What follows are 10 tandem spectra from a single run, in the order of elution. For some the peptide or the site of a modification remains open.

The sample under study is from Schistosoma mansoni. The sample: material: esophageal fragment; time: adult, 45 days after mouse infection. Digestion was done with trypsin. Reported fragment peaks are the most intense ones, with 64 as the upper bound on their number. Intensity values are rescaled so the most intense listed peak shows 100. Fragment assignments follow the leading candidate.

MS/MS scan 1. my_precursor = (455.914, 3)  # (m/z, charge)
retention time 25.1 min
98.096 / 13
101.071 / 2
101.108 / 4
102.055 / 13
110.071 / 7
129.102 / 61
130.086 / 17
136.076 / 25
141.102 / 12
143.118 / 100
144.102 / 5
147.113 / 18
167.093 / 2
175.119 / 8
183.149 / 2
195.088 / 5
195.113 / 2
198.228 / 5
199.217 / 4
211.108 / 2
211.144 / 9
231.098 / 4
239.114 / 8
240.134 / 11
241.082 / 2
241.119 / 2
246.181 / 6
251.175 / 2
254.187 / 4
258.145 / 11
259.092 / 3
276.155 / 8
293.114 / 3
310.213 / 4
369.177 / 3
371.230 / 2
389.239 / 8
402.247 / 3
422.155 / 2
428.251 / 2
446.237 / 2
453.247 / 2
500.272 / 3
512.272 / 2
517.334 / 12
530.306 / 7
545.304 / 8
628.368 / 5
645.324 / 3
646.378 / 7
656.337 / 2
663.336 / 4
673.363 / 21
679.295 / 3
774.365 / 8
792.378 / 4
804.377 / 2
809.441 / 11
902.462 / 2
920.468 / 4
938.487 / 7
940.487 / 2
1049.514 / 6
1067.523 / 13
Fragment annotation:
147.11 → y1+
276.16 → y2+
389.24 → y3+
517.33 → y4+
646.38 → y5+
809.44 → y6+
938.49 → y7+
1067.52 → y8+
428.25 → b3+
129.10 → y1-H2O+
130.09 → y1-NH3+
258.15 → y2-H2O+
371.23 → y3-H2O+
628.37 → y5-H2O+
920.47 → y7-H2O+
1049.51 → y8-H2O+
141.10 → b2-H2O++
143.12 → a1+
231.10 → int(EE-CO)
241.08 → int(EE-H2O)
259.09 → int(EE)
293.11 → int(EY)
422.16 → int(EEY)
500.27 → int(EKLE)
101.11 → immonium K
102.06 → immonium E
136.08 → immonium Y
Peptide candidates:
- (cam)-LKEEYEKLEK: 75%

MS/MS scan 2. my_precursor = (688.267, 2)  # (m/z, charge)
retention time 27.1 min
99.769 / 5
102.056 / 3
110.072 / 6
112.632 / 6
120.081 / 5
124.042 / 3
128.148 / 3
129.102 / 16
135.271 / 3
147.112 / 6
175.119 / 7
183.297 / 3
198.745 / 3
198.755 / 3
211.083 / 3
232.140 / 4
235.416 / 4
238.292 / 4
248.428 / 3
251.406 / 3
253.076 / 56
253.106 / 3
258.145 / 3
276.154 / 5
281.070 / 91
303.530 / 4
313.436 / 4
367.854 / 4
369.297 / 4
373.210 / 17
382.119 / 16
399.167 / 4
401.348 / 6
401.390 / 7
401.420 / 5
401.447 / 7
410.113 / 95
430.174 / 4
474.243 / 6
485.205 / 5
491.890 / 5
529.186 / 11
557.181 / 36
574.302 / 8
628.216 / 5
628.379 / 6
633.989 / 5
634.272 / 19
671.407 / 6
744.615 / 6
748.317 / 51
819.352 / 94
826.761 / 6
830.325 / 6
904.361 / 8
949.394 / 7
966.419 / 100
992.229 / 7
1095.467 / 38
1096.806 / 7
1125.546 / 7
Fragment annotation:
175.12 → y1+
232.14 → y2+
474.24 → y4+
634.27 → y5+
748.32 → y6+
819.35 → y7+
966.42 → y8+
1095.47 → y9+
281.07 → b2+
410.11 → b3+
557.18 → b4+
628.22 → b5+
949.39 → y8-NH3+
253.08 → a2+
382.12 → a3+
529.19 → a4+
102.06 → immonium E
110.07 → immonium H
120.08 → immonium F
Peptide candidates:
- C(pyrocam)HEFANC(cam)QNGR: 75%

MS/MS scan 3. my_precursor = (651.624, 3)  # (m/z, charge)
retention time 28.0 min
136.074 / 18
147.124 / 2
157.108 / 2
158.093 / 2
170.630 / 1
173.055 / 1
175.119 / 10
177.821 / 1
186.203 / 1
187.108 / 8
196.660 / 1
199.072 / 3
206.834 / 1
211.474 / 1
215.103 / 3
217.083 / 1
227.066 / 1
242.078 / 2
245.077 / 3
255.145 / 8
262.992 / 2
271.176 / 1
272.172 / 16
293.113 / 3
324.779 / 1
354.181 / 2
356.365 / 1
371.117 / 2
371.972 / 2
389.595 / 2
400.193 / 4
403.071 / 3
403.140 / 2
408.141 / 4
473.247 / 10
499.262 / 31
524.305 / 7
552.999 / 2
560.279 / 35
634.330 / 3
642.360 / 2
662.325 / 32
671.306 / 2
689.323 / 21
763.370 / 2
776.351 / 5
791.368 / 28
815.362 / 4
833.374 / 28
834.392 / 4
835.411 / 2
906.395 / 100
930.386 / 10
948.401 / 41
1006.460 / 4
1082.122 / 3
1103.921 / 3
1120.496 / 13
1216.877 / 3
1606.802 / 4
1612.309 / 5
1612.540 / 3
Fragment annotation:
175.12 → y1+
272.17 → y2+
473.25 → y4+
560.28 → y5+
689.32 → y6+
776.35 → y7+
833.37 → y8+
948.40 → y9+
400.19 → b3+
499.26 → b4+
662.33 → b5+
791.37 → b6+
906.40 → b7+
1120.50 → b9+
157.11 → y1-H2O+
158.09 → y1-NH3+
255.15 → y2-NH3+
671.31 → y6-H2O+
815.36 → y8-H2O+
930.39 → y9-H2O+
634.33 → a5+
763.37 → a6+
173.06 → int(DG)
187.11 → int(DV-CO)
199.07 → int(SE-H2O)
215.10 → int(DV)
217.08 → int(SE)
227.07 → int(ED-H2O)
245.08 → int(ED)
293.11 → int(YE)
408.14 → int(YED)
136.07 → immonium Y
Peptide candidates:
- (cam)-RGEVYEDVDGSESSNPR: 70%

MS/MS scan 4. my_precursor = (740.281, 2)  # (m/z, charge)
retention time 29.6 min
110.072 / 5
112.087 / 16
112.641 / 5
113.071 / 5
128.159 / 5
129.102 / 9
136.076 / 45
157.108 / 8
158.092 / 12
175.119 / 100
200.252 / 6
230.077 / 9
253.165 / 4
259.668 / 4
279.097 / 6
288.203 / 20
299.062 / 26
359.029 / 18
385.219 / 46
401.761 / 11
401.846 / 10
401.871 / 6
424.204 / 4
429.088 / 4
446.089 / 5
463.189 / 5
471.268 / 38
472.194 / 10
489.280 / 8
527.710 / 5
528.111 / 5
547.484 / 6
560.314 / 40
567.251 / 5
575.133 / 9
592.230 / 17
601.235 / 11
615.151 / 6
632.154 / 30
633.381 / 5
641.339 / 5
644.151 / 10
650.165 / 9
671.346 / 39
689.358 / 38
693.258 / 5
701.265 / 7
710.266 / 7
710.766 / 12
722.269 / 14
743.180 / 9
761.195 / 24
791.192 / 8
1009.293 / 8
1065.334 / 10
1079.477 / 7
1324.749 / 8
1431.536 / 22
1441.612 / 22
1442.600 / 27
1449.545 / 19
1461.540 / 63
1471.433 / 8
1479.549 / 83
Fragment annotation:
175.12 → y1+
288.20 → y2+
489.28 → y4+
560.31 → y5+
689.36 → y6+
601.24 → y10++
279.10 → b2+
446.09 → b3+
575.13 → b4+
157.11 → y1-H2O+
158.09 → y1-NH3+
385.22 → y3-NH3+
471.27 → y4-H2O+
671.35 → y6-H2O+
592.23 → y10-H2O++
644.15 → b5-H2O+
1479.55 → p+
112.09 → immonium R-NH3
136.08 → immonium Y
Peptide candidates:
- YDEESEEASNLR, carrying a calcium ion in place of two protons (+37.947 Da) at an undetermined site: 90%

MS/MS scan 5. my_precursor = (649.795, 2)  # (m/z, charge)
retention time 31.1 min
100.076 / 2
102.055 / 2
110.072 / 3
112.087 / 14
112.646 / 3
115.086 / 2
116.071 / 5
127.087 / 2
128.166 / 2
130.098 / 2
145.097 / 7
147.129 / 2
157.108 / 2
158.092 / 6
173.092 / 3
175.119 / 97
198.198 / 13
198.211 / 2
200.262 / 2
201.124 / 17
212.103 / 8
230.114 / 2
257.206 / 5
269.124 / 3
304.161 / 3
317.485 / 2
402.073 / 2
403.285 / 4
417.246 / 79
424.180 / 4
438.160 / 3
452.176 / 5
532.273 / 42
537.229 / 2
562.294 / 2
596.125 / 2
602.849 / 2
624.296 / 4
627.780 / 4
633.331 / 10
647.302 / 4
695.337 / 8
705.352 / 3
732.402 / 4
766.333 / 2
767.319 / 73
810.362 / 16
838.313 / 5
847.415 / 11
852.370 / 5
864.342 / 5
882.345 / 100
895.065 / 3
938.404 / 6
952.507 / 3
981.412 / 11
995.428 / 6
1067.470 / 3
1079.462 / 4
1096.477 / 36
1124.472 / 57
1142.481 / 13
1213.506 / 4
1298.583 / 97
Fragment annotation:
175.12 → y1+
304.16 → y2+
417.25 → y3+
532.27 → y4+
647.30 → y5+
847.42 → y7+
173.09 → b2+
452.18 → b4+
767.32 → b7+
882.35 → b8+
995.43 → b9+
1124.47 → b10+
157.11 → y1-H2O+
158.09 → y1-NH3+
981.41 → y8-NH3+
864.34 → b8-H2O+
145.10 → a2+
424.18 → a4+
1096.48 → a10+
1298.58 → p+
201.12 → int(TV)
212.10 → int(TQ-H2O)
230.11 → int(TQ)
102.06 → immonium E
112.09 → immonium R-NH3
Peptide candidates:
- ATQETVDDLER with a sodium ion in place of a proton (+21.982 Da); the site is not settled: 90%

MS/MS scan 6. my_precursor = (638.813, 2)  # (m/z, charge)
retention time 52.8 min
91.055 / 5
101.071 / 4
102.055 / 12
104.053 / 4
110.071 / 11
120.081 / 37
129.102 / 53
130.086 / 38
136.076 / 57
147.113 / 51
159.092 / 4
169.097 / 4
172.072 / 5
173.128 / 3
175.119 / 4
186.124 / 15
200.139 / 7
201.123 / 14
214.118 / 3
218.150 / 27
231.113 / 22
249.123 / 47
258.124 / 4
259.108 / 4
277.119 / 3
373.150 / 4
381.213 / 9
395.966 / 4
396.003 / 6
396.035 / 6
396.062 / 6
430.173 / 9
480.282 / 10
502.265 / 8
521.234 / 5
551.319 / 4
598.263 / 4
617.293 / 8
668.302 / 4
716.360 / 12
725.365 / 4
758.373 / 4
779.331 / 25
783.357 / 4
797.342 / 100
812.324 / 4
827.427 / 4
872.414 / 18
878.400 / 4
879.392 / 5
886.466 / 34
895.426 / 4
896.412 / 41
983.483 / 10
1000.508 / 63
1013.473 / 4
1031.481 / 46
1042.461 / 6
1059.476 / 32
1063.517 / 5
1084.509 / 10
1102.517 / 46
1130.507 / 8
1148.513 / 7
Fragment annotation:
147.11 → y1+
218.15 → y2+
381.21 → y3+
480.28 → y4+
617.29 → y5+
716.36 → y6+
886.47 → y8+
1000.51 → y9+
277.12 → b2+
797.34 → b7+
896.41 → b8+
1059.48 → b9+
1130.51 → b10+
129.10 → y1-H2O+
130.09 → y1-NH3+
200.14 → y2-H2O+
201.12 → y2-NH3+
983.48 → y9-NH3+
259.11 → b2-H2O+
373.15 → b3-H2O+
430.17 → b4-H2O+
779.33 → b7-H2O+
878.40 → b8-H2O+
879.39 → b8-NH3+
102.06 → a1+
249.12 → a2+
1031.48 → a9+
1102.52 → a10+
172.07 → int(NG)
120.08 → immonium F
136.08 → immonium Y
Peptide candidates:
- EFNGLVDVYAK + a sodium ion in place of a proton (+21.982 Da) (site open): 90%

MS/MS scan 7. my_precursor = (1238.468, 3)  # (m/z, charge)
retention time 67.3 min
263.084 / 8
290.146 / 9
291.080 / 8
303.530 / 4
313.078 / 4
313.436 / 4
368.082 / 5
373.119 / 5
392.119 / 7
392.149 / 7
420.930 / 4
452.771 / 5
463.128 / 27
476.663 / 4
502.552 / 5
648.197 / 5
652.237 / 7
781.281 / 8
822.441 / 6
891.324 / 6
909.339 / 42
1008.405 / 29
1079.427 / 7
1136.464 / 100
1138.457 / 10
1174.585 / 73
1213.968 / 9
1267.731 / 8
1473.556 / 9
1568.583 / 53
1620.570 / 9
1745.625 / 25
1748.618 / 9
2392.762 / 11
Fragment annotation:
290.15 → y2+
652.24 → y5+
781.28 → y6+
909.34 → y7+
1008.41 → y8+
1136.46 → y10+
291.08 → b2+
463.13 → b4+
891.32 → y7-H2O+
263.08 → a2+
373.12 → int(PC(cam)D)
Peptide candidates:
- C(pyrocam)FDGFYGFHTGQGC(cam)QPC(cam)DC(cam)NSVGAVQESC(cam)DDR: 40%

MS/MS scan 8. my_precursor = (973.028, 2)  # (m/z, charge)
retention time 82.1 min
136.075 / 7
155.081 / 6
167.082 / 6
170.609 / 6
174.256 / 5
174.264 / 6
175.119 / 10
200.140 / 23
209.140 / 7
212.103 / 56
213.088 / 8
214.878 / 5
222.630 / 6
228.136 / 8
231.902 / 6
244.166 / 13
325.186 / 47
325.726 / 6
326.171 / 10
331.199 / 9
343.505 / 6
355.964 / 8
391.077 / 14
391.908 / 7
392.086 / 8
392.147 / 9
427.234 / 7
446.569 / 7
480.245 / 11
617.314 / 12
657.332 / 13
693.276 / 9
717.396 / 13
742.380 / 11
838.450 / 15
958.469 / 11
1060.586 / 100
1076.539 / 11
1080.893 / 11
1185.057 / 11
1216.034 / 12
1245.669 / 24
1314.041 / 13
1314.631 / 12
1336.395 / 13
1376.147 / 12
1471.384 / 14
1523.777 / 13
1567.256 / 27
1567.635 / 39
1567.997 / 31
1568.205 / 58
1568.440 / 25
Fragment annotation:
244.17 → y2+
331.20 → y3+
717.40 → y6+
1060.59 → y9+
1245.67 → y11+
228.14 → b2+
325.19 → b3+
200.14 → a2+
617.31 → int(PFVC(cam)L)
657.33 → int(PNLFGQ)
Peptide candidates:
- NIPNLFGQPFVC(cam)LLSPK picked at isotope +1: 80%

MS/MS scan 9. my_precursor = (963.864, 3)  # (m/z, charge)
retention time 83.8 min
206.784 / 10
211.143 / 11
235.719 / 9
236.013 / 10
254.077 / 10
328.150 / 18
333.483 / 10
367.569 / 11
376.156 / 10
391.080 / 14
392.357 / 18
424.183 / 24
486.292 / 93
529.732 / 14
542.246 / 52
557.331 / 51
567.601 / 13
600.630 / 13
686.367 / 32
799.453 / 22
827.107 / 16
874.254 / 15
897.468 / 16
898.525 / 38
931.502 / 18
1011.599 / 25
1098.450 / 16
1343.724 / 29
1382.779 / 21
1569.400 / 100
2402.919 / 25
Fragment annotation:
486.29 → y4+
557.33 → y5+
686.37 → y6+
799.45 → y7+
898.53 → y8+
1011.60 → y9+
1382.78 → y13+
328.15 → int(PET)
542.25 → int(PETVD)
Peptide candidates:
- AIPETVDPLSVSAQVVGNTLVLEAPLEK: 90%
Bonds covered: 7 of 27
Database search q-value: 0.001
Cleavage: one end was not made by the enzyme

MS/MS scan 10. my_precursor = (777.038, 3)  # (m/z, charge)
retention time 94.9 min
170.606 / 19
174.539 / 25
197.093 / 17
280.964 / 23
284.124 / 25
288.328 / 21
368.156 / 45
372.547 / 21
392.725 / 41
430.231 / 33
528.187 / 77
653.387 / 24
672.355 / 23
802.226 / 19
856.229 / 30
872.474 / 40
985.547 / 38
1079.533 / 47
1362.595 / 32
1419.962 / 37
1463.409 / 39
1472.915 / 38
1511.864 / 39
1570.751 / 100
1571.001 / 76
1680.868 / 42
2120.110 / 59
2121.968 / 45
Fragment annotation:
430.23 → y4+
672.36 → y6+
872.47 → y8+
985.55 → y9+
197.09 → b2+
368.16 → b4+
528.19 → b5+
284.12 → int(PAD)
Peptide candidates:
- VN(-nh3)GNC(cam)PADFSEGLLSILEGPEK: 30%
- VNGN(-nh3)C(cam)PADFSEGLLSILEGPEK: 10%
The site of the modification is ambiguous.